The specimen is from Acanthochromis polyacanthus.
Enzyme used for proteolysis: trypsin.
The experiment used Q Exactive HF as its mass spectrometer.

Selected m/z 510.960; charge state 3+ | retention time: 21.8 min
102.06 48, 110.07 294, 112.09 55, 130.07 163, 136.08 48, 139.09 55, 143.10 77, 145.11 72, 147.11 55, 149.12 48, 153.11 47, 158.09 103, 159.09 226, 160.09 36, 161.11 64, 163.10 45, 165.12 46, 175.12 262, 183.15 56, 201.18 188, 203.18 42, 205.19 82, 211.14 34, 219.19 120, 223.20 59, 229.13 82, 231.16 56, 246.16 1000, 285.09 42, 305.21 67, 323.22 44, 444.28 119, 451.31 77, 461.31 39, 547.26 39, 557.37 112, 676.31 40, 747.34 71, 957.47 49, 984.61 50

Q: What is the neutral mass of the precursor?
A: The expression (m/z − 1.00728) × 3 evaluates to 1529.858 Da.

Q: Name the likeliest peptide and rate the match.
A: (+304.21)-RIPLAEWDAR
Conf.: firm, 99%

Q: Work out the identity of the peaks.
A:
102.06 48 [imm. E], 110.07 294 [?], 112.09 55 [imm. R-17], 130.07 163 [?], 136.08 48 [?], 139.09 55 [?], 143.10 77 [?], 145.11 72 [?], 147.11 55 [?], 149.12 48 [?], 153.11 47 [?], 158.09 103 [y1-17], 159.09 226 [imm. W], 160.09 36 [?], 161.11 64 [?], 163.10 45 [?], 165.12 46 [?], 175.12 262 [y1], 183.15 56 [int IP-28], 201.18 188 [?], 203.18 42 [?], 205.19 82 [?], 211.14 34 [int IP], 219.19 120 [?], 223.20 59 [?], 229.13 82 [y2-17], 231.16 56 [b1^2], 246.16 1000 [y2], 285.09 42 [?], 305.21 67 [whole tag], 323.22 44 [?], 444.28 119 [?], 451.31 77 [?], 461.31 39 [b1], 547.26 39 [y4], 557.37 112 [b2-17], 676.31 40 [y5], 747.34 71 [y6], 957.47 49 [y8], 984.61 50 [b6]

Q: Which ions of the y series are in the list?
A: y1, y2, y4, y5, y6 and y8.

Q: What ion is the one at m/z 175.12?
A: m/z 175.12 is due to y1, that is, the last residue (R), charge 1+.